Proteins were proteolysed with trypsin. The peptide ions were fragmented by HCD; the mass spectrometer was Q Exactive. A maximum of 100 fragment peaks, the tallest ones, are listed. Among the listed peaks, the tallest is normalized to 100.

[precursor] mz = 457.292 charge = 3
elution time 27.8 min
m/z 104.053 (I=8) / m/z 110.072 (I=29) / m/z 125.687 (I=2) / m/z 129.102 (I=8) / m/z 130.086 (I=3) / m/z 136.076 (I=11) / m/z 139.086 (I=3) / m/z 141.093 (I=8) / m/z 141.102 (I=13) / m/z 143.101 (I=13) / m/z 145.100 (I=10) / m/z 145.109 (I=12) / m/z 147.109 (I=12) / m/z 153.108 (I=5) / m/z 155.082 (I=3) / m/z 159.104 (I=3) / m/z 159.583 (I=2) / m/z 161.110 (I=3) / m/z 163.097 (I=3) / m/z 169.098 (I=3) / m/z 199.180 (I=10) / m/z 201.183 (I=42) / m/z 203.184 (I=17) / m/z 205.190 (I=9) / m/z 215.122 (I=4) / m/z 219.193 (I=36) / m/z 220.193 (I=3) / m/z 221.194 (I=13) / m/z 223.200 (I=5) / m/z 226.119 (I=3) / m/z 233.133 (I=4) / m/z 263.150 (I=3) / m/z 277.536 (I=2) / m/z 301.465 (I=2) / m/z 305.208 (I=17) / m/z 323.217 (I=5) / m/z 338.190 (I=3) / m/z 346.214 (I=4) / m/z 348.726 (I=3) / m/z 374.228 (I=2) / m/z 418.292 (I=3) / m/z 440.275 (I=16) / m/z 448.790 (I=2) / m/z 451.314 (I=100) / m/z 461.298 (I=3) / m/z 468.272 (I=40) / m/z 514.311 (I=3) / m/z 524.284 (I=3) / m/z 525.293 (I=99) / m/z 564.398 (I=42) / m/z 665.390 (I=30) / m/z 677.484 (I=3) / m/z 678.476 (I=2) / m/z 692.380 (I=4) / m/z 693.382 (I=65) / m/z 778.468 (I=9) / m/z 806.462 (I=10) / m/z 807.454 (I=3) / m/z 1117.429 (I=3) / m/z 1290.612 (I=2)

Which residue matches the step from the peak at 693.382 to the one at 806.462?
The gap amounts to 113.080; the matching residue is leucine or isoleucine (L/I) at residue mass 113.084.

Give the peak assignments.
451.314 y1 +K[iTRAQ8plex] | 564.398 y2 +I | 677.484 y3 +I | 468.272 b1 +[iTRAQ8plex]-Y | 525.293 b2 +G | 693.382 b4 +PA | 806.462 b5 +I | 440.275 a1 | 665.390 a4 | 778.468 a5 | 141.102 int PA-CO | 155.082 int GP | 169.098 int PA | 226.119 int GPA | 136.076 imm. Y | 305.208 tag ion

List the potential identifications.
* [iTRAQ8plex]-YGPAIIK[iTRAQ8plex] - 0.95

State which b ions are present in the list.
b1, b2, b4 and b5.